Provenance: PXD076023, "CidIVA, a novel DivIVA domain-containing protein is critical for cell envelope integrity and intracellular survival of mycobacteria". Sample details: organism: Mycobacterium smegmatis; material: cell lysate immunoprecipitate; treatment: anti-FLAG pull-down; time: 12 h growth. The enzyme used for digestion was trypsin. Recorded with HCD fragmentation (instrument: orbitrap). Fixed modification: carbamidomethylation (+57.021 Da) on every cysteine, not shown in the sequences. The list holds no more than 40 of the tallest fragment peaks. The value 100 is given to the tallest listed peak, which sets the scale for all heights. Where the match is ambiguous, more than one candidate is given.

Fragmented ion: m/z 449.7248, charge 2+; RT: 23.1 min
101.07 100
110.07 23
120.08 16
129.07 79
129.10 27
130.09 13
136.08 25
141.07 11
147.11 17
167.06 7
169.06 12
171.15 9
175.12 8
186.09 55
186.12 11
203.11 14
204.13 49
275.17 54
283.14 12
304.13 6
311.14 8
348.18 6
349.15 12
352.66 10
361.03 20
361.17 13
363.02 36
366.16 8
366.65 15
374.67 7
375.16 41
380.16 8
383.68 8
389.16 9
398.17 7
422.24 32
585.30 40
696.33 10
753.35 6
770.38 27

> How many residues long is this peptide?
The peptide is 9 residues long.

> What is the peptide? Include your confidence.
GAGQYFAGK (near certain, 99%)

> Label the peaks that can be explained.
  101.07 a2
  129.07 b2
  186.09 b3
  275.17 y3
  204.13 y2
  585.30 y5
  422.24 y4
  770.38 y7
  129.10 y1-H2O
  136.08 immonium Y
  147.11 y1
  120.08 immonium F
  130.09 y1-NH3
  349.15 int(GQY)
  283.14 int(YF-CO)
  186.12 y2-H2O
  696.33 y6-NH3
  311.14 int(YF)
  753.35 y7-NH3